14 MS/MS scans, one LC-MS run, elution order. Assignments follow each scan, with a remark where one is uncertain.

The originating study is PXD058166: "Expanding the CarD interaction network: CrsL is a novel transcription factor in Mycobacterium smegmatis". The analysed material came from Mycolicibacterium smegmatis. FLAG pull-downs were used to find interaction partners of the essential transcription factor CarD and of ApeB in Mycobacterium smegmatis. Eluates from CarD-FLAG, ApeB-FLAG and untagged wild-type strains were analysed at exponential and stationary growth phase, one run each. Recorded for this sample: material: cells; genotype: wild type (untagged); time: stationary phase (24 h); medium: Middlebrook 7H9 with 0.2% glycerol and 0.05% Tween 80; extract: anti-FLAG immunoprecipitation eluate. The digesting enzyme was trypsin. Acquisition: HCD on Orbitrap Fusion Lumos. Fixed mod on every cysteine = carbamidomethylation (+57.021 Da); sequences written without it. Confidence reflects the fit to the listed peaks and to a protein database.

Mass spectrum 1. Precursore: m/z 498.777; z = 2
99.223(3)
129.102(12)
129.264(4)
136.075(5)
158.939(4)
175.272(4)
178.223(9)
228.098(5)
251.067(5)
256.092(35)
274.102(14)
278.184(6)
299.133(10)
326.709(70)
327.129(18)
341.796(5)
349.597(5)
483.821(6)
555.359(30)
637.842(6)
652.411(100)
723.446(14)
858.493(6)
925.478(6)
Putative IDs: {"DGTAPPLLGR": "90%"}
Observed mass: 995.539 Da | Order not fixed by the main ion series: D1-T3, P6-R10
Annotation: y6 = 652.41; y6^2 = 326.71; b3-18 = 256.09; y5 = 555.36; b4-18 = 327.13; y7 = 723.45; b3 = 274.10; y5^2 = 278.18

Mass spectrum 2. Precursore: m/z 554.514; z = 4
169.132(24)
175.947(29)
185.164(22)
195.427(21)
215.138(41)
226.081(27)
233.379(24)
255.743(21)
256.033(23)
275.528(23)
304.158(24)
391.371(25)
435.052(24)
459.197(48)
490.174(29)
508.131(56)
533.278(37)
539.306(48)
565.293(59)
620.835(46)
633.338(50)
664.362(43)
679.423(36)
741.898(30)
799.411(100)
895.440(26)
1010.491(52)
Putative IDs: {"ENCDVDLEYHVRPWQVR": "90%"}
Organism: Mycolicibacterium smegmatis | Observed mass: 2214.027 Da | Order not fixed by the main ion series: E1-V5, L7-E8, H10-R17
Annotation: y12^2 = 799.41; y8^2 = 539.31; y9^2 = 620.84; y12^3 = 533.28; y11^2 = 741.90; b2-18 = 226.08

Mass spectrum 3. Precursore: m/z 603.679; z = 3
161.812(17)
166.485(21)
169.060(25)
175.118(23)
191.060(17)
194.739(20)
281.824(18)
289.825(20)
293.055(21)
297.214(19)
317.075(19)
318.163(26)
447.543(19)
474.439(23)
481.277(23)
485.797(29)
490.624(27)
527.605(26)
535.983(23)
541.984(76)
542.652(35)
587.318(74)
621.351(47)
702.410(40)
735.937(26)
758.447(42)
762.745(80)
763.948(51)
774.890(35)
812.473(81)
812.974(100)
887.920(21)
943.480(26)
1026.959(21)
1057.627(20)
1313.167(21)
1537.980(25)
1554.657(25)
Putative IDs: {"ANPGPTTISLVAGVRVEK": "90%"}
Observed mass: 1808.015 Da | Order not fixed by the main ion series: A1-N2, G4-I8, L10-V11, A12-K18
Annotation: y16^2 13C = 812.97; y16^2 = 812.47; y16^3 = 541.98; y15^2 = 763.95; y7 = 758.45; y9^2 = 485.80; b2-17 = 169.06; y10 = 1057.63

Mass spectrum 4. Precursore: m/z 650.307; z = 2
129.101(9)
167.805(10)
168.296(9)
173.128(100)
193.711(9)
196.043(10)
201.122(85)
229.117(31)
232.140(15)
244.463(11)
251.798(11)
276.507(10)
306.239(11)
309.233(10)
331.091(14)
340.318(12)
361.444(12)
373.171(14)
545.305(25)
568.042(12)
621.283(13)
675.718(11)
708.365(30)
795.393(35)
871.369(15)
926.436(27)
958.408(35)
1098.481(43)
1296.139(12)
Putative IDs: {"DLLSSYDTETR": "90%"}
Organism: Mycolicibacterium smegmatis | Observed mass: 1298.599 Da | Order not fixed by the main ion series: D1-L2, S5-Y6, D7-R11
Annotation: a2 = 201.12; y8 = 958.41; b2 = 229.12; y7 = 871.37; y5 = 621.28
Likely co-fragmented peptide: SLGDMSYAEIGR [z=2] - y2 = 232.14; b4 = 373.17; y5 = 545.31; y6 = 708.37; y8 = 926.44; y10 = 1098.48

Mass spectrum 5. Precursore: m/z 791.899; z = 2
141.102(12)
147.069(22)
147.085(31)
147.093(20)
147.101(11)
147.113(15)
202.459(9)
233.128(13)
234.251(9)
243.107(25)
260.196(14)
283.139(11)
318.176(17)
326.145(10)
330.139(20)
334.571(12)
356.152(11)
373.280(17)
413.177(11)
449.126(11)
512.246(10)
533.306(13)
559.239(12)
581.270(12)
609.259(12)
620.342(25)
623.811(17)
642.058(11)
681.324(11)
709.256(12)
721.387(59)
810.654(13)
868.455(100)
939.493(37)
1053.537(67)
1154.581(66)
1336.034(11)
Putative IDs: {"VSNQTNAFTSCLLK": "99%"}
Organism: Mycolicibacterium smegmatis | Observed mass: 1581.783 Da | Order not fixed by the main ion series: V1-Q4
Annotation: y7 = 868.46; y9 = 1053.54; y10 = 1154.58; y6 = 721.39; y8 = 939.49; y5 = 620.34; internal NQ = 243.11; internal SNQ = 330.14; y3 = 373.28; y1 = 147.11; y2 = 260.20; y4 = 533.31; b3-18 = 283.14; b5-18 = 512.25

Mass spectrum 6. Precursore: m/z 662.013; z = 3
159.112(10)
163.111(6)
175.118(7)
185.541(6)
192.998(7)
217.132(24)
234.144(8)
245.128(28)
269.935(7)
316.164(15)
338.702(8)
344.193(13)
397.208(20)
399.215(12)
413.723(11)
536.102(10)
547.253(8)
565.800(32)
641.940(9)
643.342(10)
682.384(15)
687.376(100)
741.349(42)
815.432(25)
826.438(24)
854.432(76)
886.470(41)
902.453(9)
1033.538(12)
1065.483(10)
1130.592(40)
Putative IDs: {"GDSREPVIPFAQPNSLTR": "90%"}
Organism: Mycolicibacterium smegmatis | Observed mass: 1983.017 Da | Order not fixed by the main ion series: G1-V7, P13-T17
Annotation: y6 = 687.38; b8 = 854.43; b7 = 741.35; y8 = 886.47; y10 = 1130.59; y10^2 = 565.80; internal PF = 245.13; y7 = 815.43; a8 = 826.44; internal PF-28 = 217.13; internal PFA = 316.16; y6^2 = 344.19; y7-18^2 = 399.22; y9 = 1033.54; y1 = 175.12

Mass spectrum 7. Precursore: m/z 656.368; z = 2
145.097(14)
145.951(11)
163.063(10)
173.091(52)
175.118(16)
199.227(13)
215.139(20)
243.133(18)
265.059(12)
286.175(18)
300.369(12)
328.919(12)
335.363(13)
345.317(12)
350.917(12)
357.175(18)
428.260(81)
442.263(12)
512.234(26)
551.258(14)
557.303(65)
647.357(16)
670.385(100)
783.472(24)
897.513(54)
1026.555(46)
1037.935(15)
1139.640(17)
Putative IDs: {"TALENIIEGPVR": "99%"}
Observed mass: 1310.721 Da | Order not fixed by the main ion series: T1-A2, G9-V11
Annotation: y6 = 670.39; y4 = 428.26; y5 = 557.30; y8 = 897.51; b2 = 173.09; y9 = 1026.56; b5-17 = 512.23; y7 = 783.47; internal LE-28 = 215.14; b3 = 286.18; internal LE = 243.13; internal LEN = 357.18; y10 = 1139.64; y1 = 175.12; p-18^2 = 647.36; a2 = 145.10

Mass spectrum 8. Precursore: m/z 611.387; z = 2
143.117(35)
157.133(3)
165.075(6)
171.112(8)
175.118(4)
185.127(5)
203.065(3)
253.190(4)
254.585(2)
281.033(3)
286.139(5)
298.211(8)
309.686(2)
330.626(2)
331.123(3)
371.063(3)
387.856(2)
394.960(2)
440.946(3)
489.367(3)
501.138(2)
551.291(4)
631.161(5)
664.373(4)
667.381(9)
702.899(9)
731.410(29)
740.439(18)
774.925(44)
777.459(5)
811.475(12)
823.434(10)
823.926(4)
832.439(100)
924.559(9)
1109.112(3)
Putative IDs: {"ALIIAPNLVAAR": "90%"}
Organism: Mycolicibacterium smegmatis | Observed mass: 1220.759 Da | Order not fixed by the main ion series: A1-L2, P6-A11
Annotation: y7 = 740.44; y8 = 811.48; y9 = 924.56; b3 = 298.21; b2 = 185.13; y1 = 175.12; a2 = 157.13
Likely co-fragmented peptide: GIDSGAITRADLLNYVR [z=3] - b2 = 171.11; b3 = 286.14; y4 = 551.29; y5 = 664.37; y6 = 777.46

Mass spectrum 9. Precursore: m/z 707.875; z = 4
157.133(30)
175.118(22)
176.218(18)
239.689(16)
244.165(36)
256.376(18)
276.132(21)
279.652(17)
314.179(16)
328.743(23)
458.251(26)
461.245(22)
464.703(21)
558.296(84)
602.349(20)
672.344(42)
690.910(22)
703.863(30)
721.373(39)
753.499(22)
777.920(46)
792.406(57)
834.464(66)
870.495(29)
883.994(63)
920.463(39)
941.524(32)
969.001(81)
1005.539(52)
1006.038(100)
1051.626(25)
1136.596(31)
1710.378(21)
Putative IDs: {"GIAAEIDRVRYPNVLVNEFNPGQTR": "90%"}
Organism: Mycolicibacterium smegmatis | Observed mass: 2827.471 Da | Order not fixed by the main ion series: G1-V14, N17-E18, G22-T24
Annotation: b18^2 13C = 1006.04; y5 = 558.30; b15^2 = 834.46; b16^2 = 883.99; b18^2 = 1005.54; b14^2 = 777.92; y6 = 672.34; y1 = 175.12; y4 = 461.25; y5^2 = 279.65

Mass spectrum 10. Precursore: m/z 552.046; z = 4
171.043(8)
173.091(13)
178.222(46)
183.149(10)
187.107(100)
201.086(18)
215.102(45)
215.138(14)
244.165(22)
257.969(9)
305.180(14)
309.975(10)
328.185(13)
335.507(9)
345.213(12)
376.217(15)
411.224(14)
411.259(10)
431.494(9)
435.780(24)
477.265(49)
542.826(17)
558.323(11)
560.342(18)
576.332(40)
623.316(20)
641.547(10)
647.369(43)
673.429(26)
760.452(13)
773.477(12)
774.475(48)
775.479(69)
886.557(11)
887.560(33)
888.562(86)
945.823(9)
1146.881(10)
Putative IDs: {"EAPLTVDKEYVAELAVTASAK": "90%"}
Organism: Mycolicibacterium smegmatis | Observed mass: 2204.155 Da | Order not fixed by the main ion series: E1-A2, P3-L4, T5-V11, A12-E13, S19-K21
Annotation: y5 = 477.27; y7 = 647.37; y6 = 576.33; b11^2 = 623.32; b2 = 201.09; y4 = 376.22; y3 = 305.18; b4 = 411.22; y8 = 760.45; a2 = 173.09; y6-18 = 558.32; internal PLTV = 411.26
Likely co-fragmented peptide: DVLTITLTPK [z=2] - b2 = 215.10; y2 = 244.17; b3 = 328.19; y3 = 345.21; y7 = 773.48; y8 = 886.56

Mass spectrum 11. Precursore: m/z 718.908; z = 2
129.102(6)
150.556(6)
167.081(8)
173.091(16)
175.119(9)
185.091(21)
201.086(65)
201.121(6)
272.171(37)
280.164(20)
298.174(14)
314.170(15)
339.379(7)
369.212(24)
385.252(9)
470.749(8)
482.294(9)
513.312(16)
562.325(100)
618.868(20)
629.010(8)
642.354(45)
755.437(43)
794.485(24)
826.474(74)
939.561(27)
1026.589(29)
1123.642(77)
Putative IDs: {"AELPSLAIEQIPR": "99%"}
Organism: Mycolicibacterium smegmatis | Observed mass: 1435.801 Da | Order not fixed by the main ion series: A1-E2
Annotation: y10^2 = 562.33; y10 = 1123.64; y7 = 826.47; b2 = 201.09; y5 = 642.35; y6 = 755.44; y2 = 272.17; y9 = 1026.59; y8 = 939.56; internal PSLA = 369.21; internal PS = 185.09; internal LPS-18 = 280.16; y11^2 = 618.87; a2 = 173.09; y4 = 513.31; b3 = 314.17; internal LPS = 298.17; y1 = 175.12; y3 = 385.25; internal PSLAI = 482.29; internal PS-18 = 167.08; internal SL = 201.12

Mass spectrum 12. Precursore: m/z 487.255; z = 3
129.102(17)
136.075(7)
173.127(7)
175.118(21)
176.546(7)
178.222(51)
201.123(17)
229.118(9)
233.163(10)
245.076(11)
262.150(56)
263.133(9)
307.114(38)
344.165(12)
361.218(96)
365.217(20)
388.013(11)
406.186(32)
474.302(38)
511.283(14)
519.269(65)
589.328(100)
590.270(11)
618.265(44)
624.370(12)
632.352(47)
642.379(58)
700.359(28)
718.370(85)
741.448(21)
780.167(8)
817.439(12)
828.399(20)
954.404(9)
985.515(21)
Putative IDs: {"EHFGFPLIICAR": "90%"}
Organism: Mycolicibacterium smegmatis | Observed mass: 1458.743 Da | Order not fixed by the main ion series: E1-F5, P6-L7, C10-A11
Annotation: y4 = 519.27; y5 = 632.35; b5 = 618.27; y3 = 406.19; y1 = 175.12; b7 = 828.40; a5 = 590.27

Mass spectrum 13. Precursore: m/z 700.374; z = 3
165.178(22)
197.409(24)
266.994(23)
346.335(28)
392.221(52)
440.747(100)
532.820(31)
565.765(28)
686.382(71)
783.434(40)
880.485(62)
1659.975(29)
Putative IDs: {"LGSLAGYLDELSPPPEITAR": "60%"}
Observed mass: 2098.100 Da
Annotation: y8^2 = 440.75; y6 = 686.38; y8 = 880.49; y7^2 = 392.22; y7 = 783.43

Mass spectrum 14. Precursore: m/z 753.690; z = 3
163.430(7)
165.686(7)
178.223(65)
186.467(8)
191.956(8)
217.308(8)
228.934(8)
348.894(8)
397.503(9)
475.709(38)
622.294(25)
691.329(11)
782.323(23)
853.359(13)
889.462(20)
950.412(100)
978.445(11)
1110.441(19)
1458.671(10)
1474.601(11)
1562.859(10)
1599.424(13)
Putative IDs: {"VVLGLYEDFLCPACGNFER": "90%"}
Organism: Mycolicibacterium smegmatis | Observed mass: 2258.048 Da | Order not fixed by the main ion series: V1-D8, F9-L10, G15-R19
Annotation: y8 = 950.41; y8^2 = 475.71; y5 = 622.29; y6 = 782.32; b8 = 889.46; y9 = 1110.44; y7 = 853.36